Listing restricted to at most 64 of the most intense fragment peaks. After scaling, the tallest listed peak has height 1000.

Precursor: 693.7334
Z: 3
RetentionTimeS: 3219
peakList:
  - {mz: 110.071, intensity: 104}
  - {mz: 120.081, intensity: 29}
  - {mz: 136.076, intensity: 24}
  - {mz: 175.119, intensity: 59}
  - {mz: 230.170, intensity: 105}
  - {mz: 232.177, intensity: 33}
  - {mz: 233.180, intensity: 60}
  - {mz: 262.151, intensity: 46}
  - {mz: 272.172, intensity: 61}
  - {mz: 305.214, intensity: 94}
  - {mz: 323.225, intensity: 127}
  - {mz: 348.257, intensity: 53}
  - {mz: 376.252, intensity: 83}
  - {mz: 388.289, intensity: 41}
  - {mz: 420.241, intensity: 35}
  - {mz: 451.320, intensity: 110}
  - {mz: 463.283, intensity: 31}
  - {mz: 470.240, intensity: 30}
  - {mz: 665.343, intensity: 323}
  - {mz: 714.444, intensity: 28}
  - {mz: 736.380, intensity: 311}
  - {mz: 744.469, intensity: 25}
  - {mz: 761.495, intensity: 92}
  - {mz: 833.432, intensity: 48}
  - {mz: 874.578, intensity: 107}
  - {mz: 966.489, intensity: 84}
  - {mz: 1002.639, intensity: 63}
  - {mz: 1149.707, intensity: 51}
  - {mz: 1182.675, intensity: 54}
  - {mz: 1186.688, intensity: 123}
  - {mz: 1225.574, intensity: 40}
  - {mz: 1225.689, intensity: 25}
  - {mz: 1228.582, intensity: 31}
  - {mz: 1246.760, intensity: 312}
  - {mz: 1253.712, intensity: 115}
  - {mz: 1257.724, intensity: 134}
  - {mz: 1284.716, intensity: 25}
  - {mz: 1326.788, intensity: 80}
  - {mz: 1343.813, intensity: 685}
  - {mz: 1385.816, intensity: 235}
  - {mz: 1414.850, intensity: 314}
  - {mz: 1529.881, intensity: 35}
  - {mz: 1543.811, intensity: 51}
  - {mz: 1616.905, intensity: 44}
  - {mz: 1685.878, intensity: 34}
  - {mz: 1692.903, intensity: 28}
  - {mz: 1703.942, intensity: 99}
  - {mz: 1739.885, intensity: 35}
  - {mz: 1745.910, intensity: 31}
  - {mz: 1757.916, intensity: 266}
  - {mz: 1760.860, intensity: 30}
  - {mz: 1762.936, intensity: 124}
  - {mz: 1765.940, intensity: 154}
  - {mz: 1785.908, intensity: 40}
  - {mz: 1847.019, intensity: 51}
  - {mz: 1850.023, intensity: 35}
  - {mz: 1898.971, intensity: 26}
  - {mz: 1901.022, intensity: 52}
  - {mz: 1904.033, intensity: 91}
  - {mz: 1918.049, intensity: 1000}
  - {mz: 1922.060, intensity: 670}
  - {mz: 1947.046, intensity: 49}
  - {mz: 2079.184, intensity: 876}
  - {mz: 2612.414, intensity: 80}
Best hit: (tmtpro)-ASSDAPPFQLGK(tmtpro)PR
Match probability: 99%
Precursor error: +0.7 ppm
Protein's organism: Rattus norvegicus
Fragment annotation:
120.081	imm F
175.119	y1
272.172	y2
305.214	cleaved tag
348.257	a1
376.252	b1
463.283	b2
470.240	internal PPFQ
665.343	b4
736.380	b5
744.469	y4-NH3
761.495	y4
833.432	b6
874.578	y5
1002.639	y6
1149.707	y7
1246.760	y8
1326.788	y9-NH3
1343.813	y9
1414.850	y10
1529.881	y11
1616.905	y12
1703.942	y13
2079.184	precursor

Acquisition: Species of origin: Rattus norvegicus. Hippocampus homogenized in 8 M urea/HEPES by sonication, reduced with TCEP, alkylated with iodoacetamide, trypsin digested; TMTpro labelled, fractionated, phosphopeptides enriched for phospho runs; analysed on Q Exactive HF. Sample details: material: hippocampus; time: aged (70 weeks old at start); tmt mix: ethanol gavage and water gavage rats; fraction: 11. The protease here was trypsin. Spectra from Q Exactive HF.